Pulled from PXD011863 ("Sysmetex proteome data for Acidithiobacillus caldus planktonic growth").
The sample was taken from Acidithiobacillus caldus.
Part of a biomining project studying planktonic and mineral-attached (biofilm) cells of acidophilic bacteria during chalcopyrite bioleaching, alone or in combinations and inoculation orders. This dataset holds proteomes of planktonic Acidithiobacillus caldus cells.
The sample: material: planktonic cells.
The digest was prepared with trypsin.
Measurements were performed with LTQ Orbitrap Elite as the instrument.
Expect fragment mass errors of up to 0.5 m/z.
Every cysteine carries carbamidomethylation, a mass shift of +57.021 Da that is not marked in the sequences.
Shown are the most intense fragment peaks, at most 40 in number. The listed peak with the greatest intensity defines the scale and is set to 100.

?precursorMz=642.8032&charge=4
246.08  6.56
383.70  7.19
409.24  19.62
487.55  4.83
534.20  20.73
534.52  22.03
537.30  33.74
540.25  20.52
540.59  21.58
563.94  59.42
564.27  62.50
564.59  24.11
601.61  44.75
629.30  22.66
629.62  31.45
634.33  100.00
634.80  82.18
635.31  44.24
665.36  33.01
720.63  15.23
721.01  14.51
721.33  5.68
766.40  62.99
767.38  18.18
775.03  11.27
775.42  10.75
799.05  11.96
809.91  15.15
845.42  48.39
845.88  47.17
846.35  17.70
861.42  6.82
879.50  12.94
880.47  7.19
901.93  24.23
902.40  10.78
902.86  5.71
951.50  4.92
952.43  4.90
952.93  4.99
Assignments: 246.08: y2; 383.70: y6^2; 409.24: y3; 537.30: y4; 540.25: b12^2; 564.27: b18^3; 601.61: b19^3; 665.36: y5; 721.01: b22^3; 766.40: y6; 767.38: y6 iso1; 775.42: b23^3; 799.05: b24^3; 809.91: b17^2; 845.42: b18^2; 861.42: y7-18; 879.50: y7; 901.93: b19^2; 952.93: b20^2
Interpretation: AQAARESGHGGGHEDSAALTQQYAR (90%)
Theoretical neutral mass: 2567.1861 Da
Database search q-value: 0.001
Observed mass: 2567.184 Da